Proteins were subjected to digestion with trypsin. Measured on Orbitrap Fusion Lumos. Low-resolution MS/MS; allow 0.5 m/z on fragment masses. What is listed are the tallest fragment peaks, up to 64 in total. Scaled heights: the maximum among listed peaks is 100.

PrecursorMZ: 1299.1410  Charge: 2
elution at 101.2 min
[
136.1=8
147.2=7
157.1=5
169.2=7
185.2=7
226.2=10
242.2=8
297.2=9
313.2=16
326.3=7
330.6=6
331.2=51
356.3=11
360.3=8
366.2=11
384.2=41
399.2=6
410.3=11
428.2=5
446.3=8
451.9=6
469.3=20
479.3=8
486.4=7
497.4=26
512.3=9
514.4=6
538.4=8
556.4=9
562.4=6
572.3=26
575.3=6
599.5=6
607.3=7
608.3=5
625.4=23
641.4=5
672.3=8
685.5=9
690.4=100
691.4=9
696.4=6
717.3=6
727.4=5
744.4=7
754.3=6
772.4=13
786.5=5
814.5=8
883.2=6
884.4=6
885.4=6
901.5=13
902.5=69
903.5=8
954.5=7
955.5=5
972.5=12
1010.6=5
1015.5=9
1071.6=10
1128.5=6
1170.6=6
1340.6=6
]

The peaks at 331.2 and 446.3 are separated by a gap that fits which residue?
The step is 115.1; aspartate (D) has residue mass 115.0 and matches it.

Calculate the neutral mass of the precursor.
Take the m/z, subtract 1.00728, multiply what remains by 2, and you get 2596.267 Da.

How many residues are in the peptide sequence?
25 amino acid residues.

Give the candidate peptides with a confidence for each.
SPAGAIQFEAVDAPDIIPDPFDPSK (0.99)

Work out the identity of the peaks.
147.2 [y1] | 157.1 [a2] | 185.2 [b2] | 313.2 [b4] | 331.2 [y3] | 356.3 [a5] | 366.2 [b5-H2O] | 384.2 [b5] | 428.2 [y4-H2O] | 446.3 [y4] | 469.3 [a6] | 479.3 [b6-H2O] | 497.4 [b6] | 575.3 [y5-H2O] | 607.3 [b7-H2O] | 625.4 [b7] | 672.3 [y6-H2O] | 690.4 [y6] | 691.4 [y6 isotope] | 744.4 [a8] | 772.4 [b8] | 885.4 [y8-NH3] | 901.5 [b9] | 902.5 [y8] | 903.5 [y8 isotope] | 954.5 [b10-H2O] | 972.5 [b10] | 1015.5 [y9] | 1071.6 [b11] | 1128.5 [y10] | 1340.6 [y12]

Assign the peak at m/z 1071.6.
The peak at m/z 1071.6 belongs to b11, i.e. the first 11 residues (SPAGAIQFEAV), charge 1+.